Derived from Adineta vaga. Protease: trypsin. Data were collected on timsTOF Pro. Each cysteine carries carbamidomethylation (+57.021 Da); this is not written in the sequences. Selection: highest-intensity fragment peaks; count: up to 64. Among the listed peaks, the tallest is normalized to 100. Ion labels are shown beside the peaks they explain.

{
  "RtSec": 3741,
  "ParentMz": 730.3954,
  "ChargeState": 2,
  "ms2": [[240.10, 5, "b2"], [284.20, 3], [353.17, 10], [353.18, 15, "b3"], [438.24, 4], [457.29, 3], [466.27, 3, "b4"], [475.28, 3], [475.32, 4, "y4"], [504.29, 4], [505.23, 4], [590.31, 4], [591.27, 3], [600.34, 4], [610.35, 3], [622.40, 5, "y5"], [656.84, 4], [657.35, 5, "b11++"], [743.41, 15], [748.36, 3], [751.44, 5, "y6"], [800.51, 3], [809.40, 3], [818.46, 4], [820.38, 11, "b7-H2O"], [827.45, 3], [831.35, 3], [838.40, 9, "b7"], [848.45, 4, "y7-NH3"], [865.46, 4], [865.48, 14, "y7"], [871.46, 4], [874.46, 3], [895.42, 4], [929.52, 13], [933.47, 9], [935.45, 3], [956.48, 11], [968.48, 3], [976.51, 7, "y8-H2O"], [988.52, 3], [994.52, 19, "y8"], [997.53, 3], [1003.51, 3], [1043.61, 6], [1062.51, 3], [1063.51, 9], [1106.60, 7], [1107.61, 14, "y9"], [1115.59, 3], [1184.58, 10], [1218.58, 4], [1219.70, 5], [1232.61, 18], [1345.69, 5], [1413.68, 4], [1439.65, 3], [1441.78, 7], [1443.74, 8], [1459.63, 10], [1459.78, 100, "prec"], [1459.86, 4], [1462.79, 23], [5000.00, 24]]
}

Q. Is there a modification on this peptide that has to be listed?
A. Yes; cyclisation to pyroglutamate on the N-terminus.

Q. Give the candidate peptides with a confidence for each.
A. [-17.0265]-QQLLENEFSLKK
Probability: 99%
Close rivals: -
Probably co-isolated: FKDIFEEIYQK, charge 2, m/z 730.38; its peaks: 438.24 y3, 809.40 y6, 956.48 y7, 1184.58 y9